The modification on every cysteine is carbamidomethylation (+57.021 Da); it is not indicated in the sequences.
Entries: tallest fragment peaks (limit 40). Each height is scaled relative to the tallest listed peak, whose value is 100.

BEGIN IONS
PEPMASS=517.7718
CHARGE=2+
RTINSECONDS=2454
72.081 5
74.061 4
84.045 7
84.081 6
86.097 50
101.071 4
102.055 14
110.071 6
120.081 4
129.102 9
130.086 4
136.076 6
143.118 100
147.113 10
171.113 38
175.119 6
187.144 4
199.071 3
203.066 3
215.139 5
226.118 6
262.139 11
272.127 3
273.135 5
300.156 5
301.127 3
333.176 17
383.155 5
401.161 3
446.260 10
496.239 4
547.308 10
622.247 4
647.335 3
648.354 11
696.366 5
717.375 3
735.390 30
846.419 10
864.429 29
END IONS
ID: GLESTTLADK 99%
Modifications: none
Elemental formula: C43H75N11O18
Calculated mass: 1033.5292 Da
Matched intensity: 83%
Cleavages seen: 8 of 9
Assignments:
mz,ion
143.118,a2
86.097,immonium L/I
171.113,b2
735.390,y7
864.429,y8
333.176,y3
102.055,immonium E
262.139,y2
648.354,y6
446.260,y4
147.113,y1
547.308,y5
846.419,y8-H2O
129.102,y1-H2O
84.045,immonium E-H2O
84.081,immonium K-NH3
215.139,int TL
300.156,b3
187.144,int TL-CO
130.086,y1-NH3
74.061,immonium T
717.375,y7-H2O

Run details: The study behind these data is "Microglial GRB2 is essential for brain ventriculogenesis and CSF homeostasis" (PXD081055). Species sampled: Mus musculus. Sample details: material: whole brain; genotype: wild type (Grb2 fl/fl control). Protein digestion was performed with trypsin. Mass spectrometer: Q Exactive Plus. Fragmentation method: HCD.